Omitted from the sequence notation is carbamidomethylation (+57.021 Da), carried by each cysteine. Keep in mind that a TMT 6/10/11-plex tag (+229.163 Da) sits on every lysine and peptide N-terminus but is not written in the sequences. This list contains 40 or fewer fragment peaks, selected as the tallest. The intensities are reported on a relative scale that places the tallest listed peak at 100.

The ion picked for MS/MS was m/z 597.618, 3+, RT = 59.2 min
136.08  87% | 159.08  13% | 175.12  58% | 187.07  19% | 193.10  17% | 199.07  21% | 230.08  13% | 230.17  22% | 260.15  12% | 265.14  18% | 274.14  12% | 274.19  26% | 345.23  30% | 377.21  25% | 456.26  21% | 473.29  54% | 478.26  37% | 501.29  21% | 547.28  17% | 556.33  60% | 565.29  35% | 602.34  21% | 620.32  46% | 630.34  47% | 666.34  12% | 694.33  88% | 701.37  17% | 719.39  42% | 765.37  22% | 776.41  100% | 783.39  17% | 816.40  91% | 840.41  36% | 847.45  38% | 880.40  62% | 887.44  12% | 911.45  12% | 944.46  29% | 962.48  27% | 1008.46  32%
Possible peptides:
1) M(ox)TSEADAGFM(diox)QAVR	85%
2) something unlisted	15%
Mods: oxidation on M1 and dioxidation on M10 | Matched intensity: 62% | Cleavages seen: 12 of 13 | Protein: 3-chloro-4-hydroxyphenylacetate reductive dehalogenase (cprA, P81594) | Protein positions: 91-104 | Organism: Desulfitobacterium hafniense | Residues whose order the peaks leave open: F9-M10
Peak assignments:
- 175.12: y1
- 274.19: y2
- 345.23: y3
- 473.29: y4
- 783.39: y6
- 840.41: y7
- 911.45: y8
- 377.21: b1
- 478.26: b2
- 565.29: b3
- 694.33: b4
- 765.37: b5
- 880.40: b6
- 1008.46: b8
- 456.26: y4-NH3
- 501.29: b3-CH4SO
- 547.28: b3-H2O
- 630.34: b4-CH4SO
- 701.37: b5-CH4SO
- 816.40: b6-CH4SO
- 887.44: b7-CH4SO
- 944.46: b8-CH4SO
- 666.34: a4
- 159.08: int AD-CO
- 187.07: int AD
- 230.17: cleaved tag

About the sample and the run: Material from Desulfitobacterium hafniense DCB-2 was analysed. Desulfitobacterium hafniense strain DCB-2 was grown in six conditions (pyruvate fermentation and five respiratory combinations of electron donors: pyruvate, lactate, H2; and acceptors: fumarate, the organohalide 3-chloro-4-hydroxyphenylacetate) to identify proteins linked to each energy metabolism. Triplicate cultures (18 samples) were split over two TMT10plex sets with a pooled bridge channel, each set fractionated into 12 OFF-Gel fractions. The sample: strain: DCB-2; material: cells; extract: OFF-Gel peptide fraction; fraction: 01. Proteolysis: trypsin. Fragmentation was carried out by HCD, with Orbitrap Fusion Lumos as the instrument.